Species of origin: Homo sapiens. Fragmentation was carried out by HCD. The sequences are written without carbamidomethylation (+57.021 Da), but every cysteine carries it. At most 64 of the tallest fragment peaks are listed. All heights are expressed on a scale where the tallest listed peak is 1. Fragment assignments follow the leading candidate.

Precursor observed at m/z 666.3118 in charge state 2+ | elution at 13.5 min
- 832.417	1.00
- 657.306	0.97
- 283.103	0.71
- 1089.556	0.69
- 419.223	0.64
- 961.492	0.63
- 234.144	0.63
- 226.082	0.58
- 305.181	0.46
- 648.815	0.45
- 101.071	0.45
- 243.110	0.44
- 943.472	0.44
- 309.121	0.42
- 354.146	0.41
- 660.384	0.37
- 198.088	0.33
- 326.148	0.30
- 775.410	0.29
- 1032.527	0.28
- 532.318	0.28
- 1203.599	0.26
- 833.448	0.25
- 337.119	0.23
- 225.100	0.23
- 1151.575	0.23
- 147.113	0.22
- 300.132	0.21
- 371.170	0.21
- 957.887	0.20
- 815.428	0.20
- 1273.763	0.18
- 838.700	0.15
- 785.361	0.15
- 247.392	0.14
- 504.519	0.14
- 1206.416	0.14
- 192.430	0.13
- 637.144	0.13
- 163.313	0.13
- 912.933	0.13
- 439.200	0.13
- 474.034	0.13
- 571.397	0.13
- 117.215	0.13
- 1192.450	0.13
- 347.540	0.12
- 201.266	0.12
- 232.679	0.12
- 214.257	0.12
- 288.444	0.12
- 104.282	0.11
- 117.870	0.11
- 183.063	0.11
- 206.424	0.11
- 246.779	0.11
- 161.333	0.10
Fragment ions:
- 147.113: y(1) +K
- 234.144: y(2) +S
- 305.181: y(3) +A
- 419.223: y(4) +N
- 532.318: y(5) +I
- 775.410: y(7) +DQ
- 832.417: y(8) +G
- 243.110: b(2) +QN
- 300.132: b(3) +G
- 371.170: b(4) +A
- 225.100: b(2)-H2O
- 226.082: b(2)-NH3
- 283.103: b(3)-NH3
- 354.146: b(4)-NH3
- 101.071: a(1)
- 657.306: parent-H2O^2
Suggested sequence: QNGAEGDQINASK - 0.99
Chemical formula: C52H86N18O23; Monoisotopic mass: 1330.6113 Da; Mass error: -1.7 ppm; Bonds covered: 10 of 12; From protein: Heterogeneous nuclear ribonucleoprotein A/B (HNRNPAB, Q99729); Position in protein: 51-63; Species: Homo sapiens; Precursor neutral mass: 1330.609 Da; Order not shown by the fragments: Q1-N2, D7-Q8